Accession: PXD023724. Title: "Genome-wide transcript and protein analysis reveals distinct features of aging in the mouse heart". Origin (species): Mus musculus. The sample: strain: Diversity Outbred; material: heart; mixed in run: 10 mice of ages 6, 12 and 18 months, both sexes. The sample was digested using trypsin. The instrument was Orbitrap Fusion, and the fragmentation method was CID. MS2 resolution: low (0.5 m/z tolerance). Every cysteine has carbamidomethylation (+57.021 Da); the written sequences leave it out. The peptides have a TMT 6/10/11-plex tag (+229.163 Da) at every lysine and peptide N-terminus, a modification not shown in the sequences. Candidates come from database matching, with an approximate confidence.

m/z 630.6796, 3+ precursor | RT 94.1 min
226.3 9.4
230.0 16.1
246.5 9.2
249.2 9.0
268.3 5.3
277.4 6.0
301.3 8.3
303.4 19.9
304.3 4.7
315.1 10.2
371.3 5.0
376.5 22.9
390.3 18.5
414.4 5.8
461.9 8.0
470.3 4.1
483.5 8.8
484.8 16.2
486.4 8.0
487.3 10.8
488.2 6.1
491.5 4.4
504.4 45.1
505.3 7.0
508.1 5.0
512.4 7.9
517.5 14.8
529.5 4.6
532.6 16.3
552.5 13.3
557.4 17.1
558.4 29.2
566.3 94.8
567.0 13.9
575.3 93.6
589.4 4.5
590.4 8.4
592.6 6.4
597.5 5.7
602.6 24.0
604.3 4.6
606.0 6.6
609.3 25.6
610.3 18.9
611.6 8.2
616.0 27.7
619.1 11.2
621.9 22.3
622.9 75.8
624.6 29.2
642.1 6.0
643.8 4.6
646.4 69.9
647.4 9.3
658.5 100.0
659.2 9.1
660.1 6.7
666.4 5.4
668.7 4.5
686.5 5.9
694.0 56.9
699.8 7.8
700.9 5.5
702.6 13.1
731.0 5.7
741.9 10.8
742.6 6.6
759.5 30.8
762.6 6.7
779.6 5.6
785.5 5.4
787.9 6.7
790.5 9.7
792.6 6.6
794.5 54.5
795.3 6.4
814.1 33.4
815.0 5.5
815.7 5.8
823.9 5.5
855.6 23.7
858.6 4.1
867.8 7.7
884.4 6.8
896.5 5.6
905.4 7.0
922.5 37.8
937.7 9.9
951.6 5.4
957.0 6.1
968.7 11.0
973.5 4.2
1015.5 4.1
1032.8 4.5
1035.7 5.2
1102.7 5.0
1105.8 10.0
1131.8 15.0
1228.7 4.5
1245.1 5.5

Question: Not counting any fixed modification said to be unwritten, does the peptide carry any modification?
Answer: No modifications to list.

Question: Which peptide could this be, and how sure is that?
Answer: TEGIPQIYLAANSGAR
ID confidence: 0.99
Alternatives: none

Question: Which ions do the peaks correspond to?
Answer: 390.3 y4, 504.4 y5, 575.3 y6, 646.4 y7, 759.5 y8, 922.5 y9, 461.9 y9²⁺, 1035.7 y10, 517.5 b3, 855.6 b6, 968.7 b7, 1131.8 b8, 566.3 b8²⁺, 622.9 b9²⁺, 658.5 b10²⁺, 694.0 b11²⁺, 794.5 b13²⁺, 858.6 b15²⁺, 486.4 y5-H2O, 487.3 y5-NH3, 558.4 y6-NH3, 621.9 y12-H2O²⁺, 951.6 b7-NH3, 741.9 b12-H2O²⁺, 814.1 b14-H2O²⁺, 557.4 y6-H2O or b8-H2O²⁺, 505.3 y5 isotope, 647.4 y7 isotope

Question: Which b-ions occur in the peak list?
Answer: b3, b6, b7, b8, b9, b10, b11, b13 and b15.

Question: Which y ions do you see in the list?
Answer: y4, y5, y6, y7, y8, y9 and y10.

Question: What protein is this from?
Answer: Acetyl-CoA carboxylase 2 (Acacb, E9Q4Z2), residues 1809 to 1824.